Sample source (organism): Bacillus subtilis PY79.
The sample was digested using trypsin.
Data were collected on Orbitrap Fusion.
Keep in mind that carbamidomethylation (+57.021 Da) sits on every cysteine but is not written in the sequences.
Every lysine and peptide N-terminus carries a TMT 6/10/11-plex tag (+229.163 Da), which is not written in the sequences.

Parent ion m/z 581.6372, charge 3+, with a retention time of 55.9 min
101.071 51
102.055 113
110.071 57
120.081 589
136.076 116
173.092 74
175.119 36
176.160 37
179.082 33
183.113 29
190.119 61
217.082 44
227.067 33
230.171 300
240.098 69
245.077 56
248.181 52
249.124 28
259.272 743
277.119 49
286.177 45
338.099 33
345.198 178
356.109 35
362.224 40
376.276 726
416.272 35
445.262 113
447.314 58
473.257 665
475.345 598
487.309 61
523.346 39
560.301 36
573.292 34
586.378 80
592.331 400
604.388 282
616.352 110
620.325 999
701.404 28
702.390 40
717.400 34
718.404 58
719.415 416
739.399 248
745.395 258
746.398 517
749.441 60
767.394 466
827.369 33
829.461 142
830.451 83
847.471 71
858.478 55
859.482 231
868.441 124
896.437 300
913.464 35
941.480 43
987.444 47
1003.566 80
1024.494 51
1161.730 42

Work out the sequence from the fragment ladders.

Precursor m/z = 581.6372, charge = 3+, neutral mass = 1741.890 Da.

y ions, from the C-terminus, starting at water plus a proton (19.018):
y1 376.276: +357.258 = K(+229.16)
y2 475.345: +99.069 = V
y3 604.388: +129.043 = E
y4 719.415: +115.027 = possibly D
y5 847.471: +128.056 = Q
Intact peptide (MH+) less the final y ion: 895.43 = a gap, left open

b ladder, read from the N-terminal end, beginning with a proton (1.007):
b1 345.198: +344.191 = D with the terminal +229.16
b2 473.257: +128.059 = Q
b3 620.325: +147.068 = F
b4 767.394: +147.069 = F
b5 896.437: +129.043 = E
b6 1024.494: +128.057 = Q

Together the steps give DQFFEQ{115.027}EVK, with each open stretch written as its mass.

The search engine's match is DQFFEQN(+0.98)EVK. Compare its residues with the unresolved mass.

Gap 115.027 -> N(+0.98) (115.027)
Whole peptide: calculated 1741.893 Da, measured 1741.890.

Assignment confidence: 99%
What each peak is:
mz,ion
101.071,Q immonium
102.055,E immonium
120.081,F immonium
217.082,N(+0.98)E-CO internal
227.067,N(+0.98)E-H2O internal
230.171,cleaved tag
245.077,N(+0.98)E internal
249.124,FE-CO internal
277.119,FE internal
345.198,b1
376.276,y1
445.262,a2
473.257,b2
475.345,y2
586.378,y3-H2O
592.331,a3
604.388,y3
620.325,b3
701.404,y4-H2O
702.390,y4-NH3
719.415,y4
739.399,a4
767.394,b4
829.461,y5-H2O
830.451,y5-NH3
847.471,y5
868.441,a5
896.437,b5
1024.494,b6